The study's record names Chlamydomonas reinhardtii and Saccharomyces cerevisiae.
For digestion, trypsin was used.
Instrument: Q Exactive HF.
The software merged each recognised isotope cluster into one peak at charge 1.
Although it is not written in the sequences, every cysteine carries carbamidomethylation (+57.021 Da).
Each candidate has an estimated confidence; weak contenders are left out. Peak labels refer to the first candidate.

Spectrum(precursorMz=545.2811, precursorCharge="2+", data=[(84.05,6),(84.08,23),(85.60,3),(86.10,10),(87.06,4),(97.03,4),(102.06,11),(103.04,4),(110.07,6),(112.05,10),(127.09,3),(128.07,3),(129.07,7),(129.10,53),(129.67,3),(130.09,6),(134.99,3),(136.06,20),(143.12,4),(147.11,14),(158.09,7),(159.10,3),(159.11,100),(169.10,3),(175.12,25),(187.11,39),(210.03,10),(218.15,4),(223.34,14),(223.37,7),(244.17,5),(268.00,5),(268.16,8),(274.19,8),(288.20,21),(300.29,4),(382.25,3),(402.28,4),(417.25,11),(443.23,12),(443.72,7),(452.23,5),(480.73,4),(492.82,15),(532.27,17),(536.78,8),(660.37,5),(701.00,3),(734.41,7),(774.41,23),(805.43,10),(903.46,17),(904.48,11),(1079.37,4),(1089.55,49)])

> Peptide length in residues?
9 amino acid residues.

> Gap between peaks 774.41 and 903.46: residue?
Gap of 129.05 observed, consistent with residue mass 129.04 for glutamate (E).

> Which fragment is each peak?
175.12 → y1 +R
288.20 → y2 +I
417.25 → y3 +E
532.27 → y4 +D
660.37 → y5 +K
774.41 → y6 +N
903.46 → y7 +E
452.23 → y7²⁺
187.11 → b2 +SV
158.09 → y1-NH3
443.23 → y7-H2O²⁺
443.72 → y7-NH3²⁺
169.10 → b2-H2O
159.11 → a2
536.78 → p-NH3²⁺
1089.55 → p
84.05 → imm(E-H2O)
84.08 → imm(K-NH3)
86.10 → imm(L/I)
87.06 → imm(N)
102.06 → imm(E)

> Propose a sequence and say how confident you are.
* SVENKDEIR (prob. 99%)

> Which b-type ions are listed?
b2.

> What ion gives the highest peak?
Ion: a2. m/z: 159.11. Corresponds to the first 2 residues (SV), charge 1+, minus CO.

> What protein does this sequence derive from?
NAD-specific glutamate dehydrogenase (GDH2, P33327, Saccharomyces cerevisiae), residues 280 to 288.